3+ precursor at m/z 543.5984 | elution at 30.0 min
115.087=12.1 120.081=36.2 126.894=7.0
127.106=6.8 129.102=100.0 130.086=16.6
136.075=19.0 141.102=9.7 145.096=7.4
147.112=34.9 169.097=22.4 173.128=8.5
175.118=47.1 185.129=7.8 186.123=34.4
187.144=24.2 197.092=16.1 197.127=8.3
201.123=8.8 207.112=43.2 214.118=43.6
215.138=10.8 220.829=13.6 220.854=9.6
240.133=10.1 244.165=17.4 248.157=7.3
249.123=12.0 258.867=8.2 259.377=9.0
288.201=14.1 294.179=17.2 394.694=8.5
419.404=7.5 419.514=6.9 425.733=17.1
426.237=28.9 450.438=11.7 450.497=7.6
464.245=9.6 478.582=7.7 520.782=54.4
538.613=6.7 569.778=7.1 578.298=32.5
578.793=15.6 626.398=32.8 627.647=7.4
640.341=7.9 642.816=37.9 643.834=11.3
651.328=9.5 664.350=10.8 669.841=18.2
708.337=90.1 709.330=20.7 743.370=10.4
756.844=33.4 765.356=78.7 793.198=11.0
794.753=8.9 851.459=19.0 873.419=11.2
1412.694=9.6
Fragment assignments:
175.118 y1+
207.112 y3++
464.245 y7++
520.782 y8++
578.298 y9++
642.816 y10++
708.337 y11++
765.356 y12++
214.118 b2+
249.123 y4-NH3++
569.778 y9-NH3++
756.844 y12-NH3++
197.092 b2-NH3+
186.123 a2+
Rank 1: VNMEDLREQTHTR
Confidence in the match: high
Mods: none; Elemental formula: C65H109N23O24S; Monoisotopic mass: 1627.7737 Da; Precursor error: -0.2 ppm; Cleavages seen: 8 of 12

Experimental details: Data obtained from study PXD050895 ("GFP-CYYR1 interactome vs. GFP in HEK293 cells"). Taxonomy: Homo sapiens. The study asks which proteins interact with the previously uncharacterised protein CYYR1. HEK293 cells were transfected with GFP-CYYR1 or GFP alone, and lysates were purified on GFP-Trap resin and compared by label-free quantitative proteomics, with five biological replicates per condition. Sample details: strain: HEK293; material: cell lysate; extract: GFP-Trap affinity pull-down. Proteolytic enzyme: trypsin. Acquired on Q Exactive HF-X with HCD.